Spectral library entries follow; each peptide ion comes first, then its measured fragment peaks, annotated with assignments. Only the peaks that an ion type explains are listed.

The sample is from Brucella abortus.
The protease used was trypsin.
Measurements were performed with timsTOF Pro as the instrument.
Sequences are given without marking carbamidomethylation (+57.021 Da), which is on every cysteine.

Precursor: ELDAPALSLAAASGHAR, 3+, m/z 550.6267
215.141 <266> (a2+), 225.124 <190> (b2-H2O+),
272.163 <104> (internal-ALS), 282.183 <154> (internal-PAL),
340.149 <141> (b3-H2O+), 353.219 <253> (internal-APAL),
369.211 <141> (internal-PALS), 429.195 <110> (b4+),
440.241 <227> (y4+), 470.755 <318> (y10++),
482.298 <104> (internal-PALSL), 527.268 <683> (y5+),
598.303 <292> (y6+), 602.340 <159> (y13-H2O++),
646.858 <162> (y14++), 669.344 <902> (y7+),
740.385 <999> (y8+), 853.465 <529> (y9+),
940.495 <553> (y10+), 1053.590 <490> (y11+),
1124.624 <188> (y12+)
How sure: confident

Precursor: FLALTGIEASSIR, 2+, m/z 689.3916
233.162 <154> (a2+), 332.198 <296> (b3+),
427.271 <75> (b4-H2O+), 462.270 <217> (y4+),
533.308 <310> (y5+), 662.342 <153> (y6+),
716.431 <45> (b7+), 775.434 <186> (y7+),
832.457 <999> (y8+), 933.500 <969> (y9+),
985.537 <44> (b10-H2O+), 1046.589 <79> (y10+),
1099.603 <70> (y11-H2O+), 1117.626 <180> (y11+),
1230.712 <34> (y12+)
How sure: confident

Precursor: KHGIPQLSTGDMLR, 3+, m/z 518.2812
271.175 <244> (y2-NH3+), 274.104 <78> (internal-TGD),
322.682 <169> (b6-NH3++), 331.193 <79> (b6++),
339.201 <86> (internal-IPQ), 419.239 <144> (y3+),
422.737 <69> (b8-NH3++), 436.265 <350> (b4+),
534.273 <316> (y4+), 591.292 <639> (y5+),
633.381 <154> (a6+), 644.354 <85> (b6-NH3+),
661.373 <78> (b6+), 692.344 <709> (y6+),
779.373 <999> (y7+), 874.441 <130> (y8-H2O+),
892.460 <93> (y8+)
How sure: confident

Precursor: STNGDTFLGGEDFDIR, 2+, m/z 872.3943
285.118 <69> (b3-H2O+), 388.150 <50> (internal-TNGD),
403.230 <43> (y3+), 457.169 <71> (b5-H2O+),
458.153 <31> (b5-NH3+), 475.178 <59> (b5+),
550.307 <118> (y4+), 558.219 <154> (b6-H2O+),
559.202 <32> (b6-NH3+), 576.229 <31> (b6+),
665.331 <62> (y5+), 706.266 <68> (b7-NH3+),
723.294 <190> (b7+), 794.358 <45> (y6+),
819.347 <60> (b8-NH3+), 836.386 <94> (b8+),
851.388 <143> (y7+), 893.406 <44> (b9+),
908.409 <663> (y8+), 1021.494 <148> (y9+),
1079.462 <60> (b11+), 1168.569 <167> (y10+),
1555.702 <230> (y14+), 1743.779 <999> (prec+)
How sure: confident